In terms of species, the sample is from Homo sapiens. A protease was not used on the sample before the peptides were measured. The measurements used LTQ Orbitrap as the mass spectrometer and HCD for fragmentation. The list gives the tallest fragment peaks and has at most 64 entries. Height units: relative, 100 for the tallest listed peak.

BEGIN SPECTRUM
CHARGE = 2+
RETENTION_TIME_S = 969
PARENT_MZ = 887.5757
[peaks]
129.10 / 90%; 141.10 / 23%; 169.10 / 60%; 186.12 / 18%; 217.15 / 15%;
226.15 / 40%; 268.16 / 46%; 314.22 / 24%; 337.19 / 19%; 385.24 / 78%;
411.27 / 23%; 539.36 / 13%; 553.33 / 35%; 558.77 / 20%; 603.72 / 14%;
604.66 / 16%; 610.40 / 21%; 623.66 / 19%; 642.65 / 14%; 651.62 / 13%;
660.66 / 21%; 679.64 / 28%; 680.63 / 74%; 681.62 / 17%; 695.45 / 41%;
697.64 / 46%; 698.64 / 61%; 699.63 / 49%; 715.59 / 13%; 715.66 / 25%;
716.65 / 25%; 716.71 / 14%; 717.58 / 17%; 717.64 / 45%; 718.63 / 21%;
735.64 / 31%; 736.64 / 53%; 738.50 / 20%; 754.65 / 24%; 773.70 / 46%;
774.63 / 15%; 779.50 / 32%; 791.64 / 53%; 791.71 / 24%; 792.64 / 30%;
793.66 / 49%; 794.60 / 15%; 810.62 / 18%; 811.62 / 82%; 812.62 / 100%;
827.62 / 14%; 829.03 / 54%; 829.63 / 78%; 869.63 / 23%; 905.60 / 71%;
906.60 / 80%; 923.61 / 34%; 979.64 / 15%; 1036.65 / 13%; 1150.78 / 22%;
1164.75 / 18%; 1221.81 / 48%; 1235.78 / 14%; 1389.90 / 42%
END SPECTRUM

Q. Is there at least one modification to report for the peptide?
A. Modifications to report: none.

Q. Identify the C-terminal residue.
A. It is valine (V).

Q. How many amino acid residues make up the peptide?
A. Length: 18 residues.

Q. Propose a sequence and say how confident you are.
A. PKGKKAKGKKVAPAPAVV
Confidence: firm

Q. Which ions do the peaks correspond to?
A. y2 at 217.15, b2 at 226.15, int(VAP) at 268.16, int(KGK) at 314.22, int(APAP) at 337.19, y4 at 385.24, b4 at 411.27, b5 at 539.36, y6 at 553.33, b6 at 610.40, b14^2 at 695.45, b7 at 738.50, b16^2 at 779.50, b17^2 at 829.03, b9-18 at 905.60, b9-18 isotope at 906.60, b9 at 923.61, y10 at 979.64, y11 at 1036.65, b11 at 1150.78, y12 at 1164.75, b12 at 1221.81, y13 at 1235.78, b14 at 1389.90